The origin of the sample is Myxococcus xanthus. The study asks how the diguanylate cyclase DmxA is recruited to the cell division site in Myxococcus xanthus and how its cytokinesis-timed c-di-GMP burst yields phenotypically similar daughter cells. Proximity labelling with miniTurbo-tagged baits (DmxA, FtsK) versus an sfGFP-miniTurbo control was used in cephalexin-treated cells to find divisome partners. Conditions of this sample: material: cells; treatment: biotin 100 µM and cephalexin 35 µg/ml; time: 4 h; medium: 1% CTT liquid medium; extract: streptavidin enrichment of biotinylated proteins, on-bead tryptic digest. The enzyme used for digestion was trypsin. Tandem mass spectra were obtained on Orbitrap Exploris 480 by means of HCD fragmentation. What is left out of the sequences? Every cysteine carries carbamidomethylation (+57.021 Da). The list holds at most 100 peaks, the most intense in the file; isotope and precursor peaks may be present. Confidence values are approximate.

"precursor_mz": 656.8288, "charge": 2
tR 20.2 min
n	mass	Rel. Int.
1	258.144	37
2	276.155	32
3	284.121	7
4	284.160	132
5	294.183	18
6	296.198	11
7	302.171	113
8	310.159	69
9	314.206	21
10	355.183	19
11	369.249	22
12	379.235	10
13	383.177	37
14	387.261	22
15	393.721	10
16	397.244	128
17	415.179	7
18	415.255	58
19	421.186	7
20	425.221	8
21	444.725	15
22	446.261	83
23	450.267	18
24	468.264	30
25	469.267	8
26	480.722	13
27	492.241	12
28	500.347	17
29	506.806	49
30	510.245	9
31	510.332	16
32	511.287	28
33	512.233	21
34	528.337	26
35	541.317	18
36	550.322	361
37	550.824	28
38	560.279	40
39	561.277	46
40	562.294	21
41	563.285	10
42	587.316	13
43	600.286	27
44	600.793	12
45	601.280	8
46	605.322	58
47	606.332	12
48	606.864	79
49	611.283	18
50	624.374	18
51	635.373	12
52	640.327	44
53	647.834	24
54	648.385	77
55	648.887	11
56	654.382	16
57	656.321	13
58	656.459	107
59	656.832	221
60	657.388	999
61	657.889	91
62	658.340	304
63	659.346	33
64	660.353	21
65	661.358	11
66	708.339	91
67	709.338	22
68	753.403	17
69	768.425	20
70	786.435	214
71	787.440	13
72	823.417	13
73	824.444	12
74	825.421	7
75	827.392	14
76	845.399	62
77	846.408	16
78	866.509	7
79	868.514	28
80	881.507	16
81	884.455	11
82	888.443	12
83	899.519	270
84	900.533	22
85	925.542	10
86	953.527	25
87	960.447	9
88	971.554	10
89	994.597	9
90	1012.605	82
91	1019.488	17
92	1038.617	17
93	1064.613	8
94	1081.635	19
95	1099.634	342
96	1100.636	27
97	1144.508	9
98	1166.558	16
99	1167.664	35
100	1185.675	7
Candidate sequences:
- IK(bio)HPGEMFK (prob. 0.40)
Precursor neutral mass: 1311.643 Da
Annotated peaks:
m/z 294.183: y2
m/z 425.221: y3
m/z 444.725: b6(2+)
m/z 468.264: b2
m/z 469.267: b2 M+1
m/z 510.245: b7(2+)
m/z 587.316: b3-H2O
m/z 600.286: y8(2+)
m/z 600.793: y8(2+) M+1
m/z 605.322: b3
m/z 611.283: y5
m/z 647.834: parent-H2O(2+)
m/z 656.832: parent(2+)
m/z 708.339: y6
m/z 709.338: y6 M+1
m/z 827.392: y7-H2O
m/z 845.399: y7
m/z 846.408: y7 M+1
m/z 888.443: b6
m/z 1019.488: b7
m/z 1166.558: b8